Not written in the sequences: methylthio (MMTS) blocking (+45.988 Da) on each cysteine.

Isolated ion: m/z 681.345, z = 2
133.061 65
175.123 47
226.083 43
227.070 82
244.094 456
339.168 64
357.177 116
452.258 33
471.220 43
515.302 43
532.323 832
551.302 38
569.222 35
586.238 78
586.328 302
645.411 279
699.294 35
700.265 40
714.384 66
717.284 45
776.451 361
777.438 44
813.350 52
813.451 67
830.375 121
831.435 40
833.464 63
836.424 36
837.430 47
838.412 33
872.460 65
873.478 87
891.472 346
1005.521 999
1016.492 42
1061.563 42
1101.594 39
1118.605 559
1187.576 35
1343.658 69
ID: DQINDMLPFIR
Confidence: confident, 99%
Could also be: -
Formula: C60H96N16O18S; Backbone bonds with an ion: 7 of 10; Protein: Translation initiation factor eIF-2B alpha subunit, putative (Tb06.3A7.830, Q585B9); Organism: Trypanosoma brucei; Order taken from the database: D1-Q2, P8-I10
Ions assigned: 1005.521 y8; 532.323 y4; 1118.605 y9; 244.094 b2; 776.451 y6; 891.472 y7; 645.411 y5; 830.375 b7; 357.177 b3; 873.478 y7-H2O; 227.070 b2-NH3; 339.168 b3-H2O; 813.350 b7-NH3; 175.123 y1; 717.284 b6; 515.302 y4-NH3; 226.083 b2-H2O; 471.220 b4; 700.265 b6-NH3; 1101.594 y9-NH3; 1187.576 b10; 569.222 b5-NH3

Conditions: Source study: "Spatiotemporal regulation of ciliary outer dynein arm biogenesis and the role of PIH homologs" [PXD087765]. Taxon: Trypanosoma brucei. YFP-IC1 captured on GFP-Trap beads (BioID2 baits on streptavidin beads); on-bead TCEP reduction, MMTS alkylation, overnight trypsin digestion, desalting; LC-MS/MS on TripleTOF 5600. Sample details: genotype: PIH1D1 RNAi knockdown. The protein sample was treated with trypsin for digestion. The instrument used was TripleTOF 5600.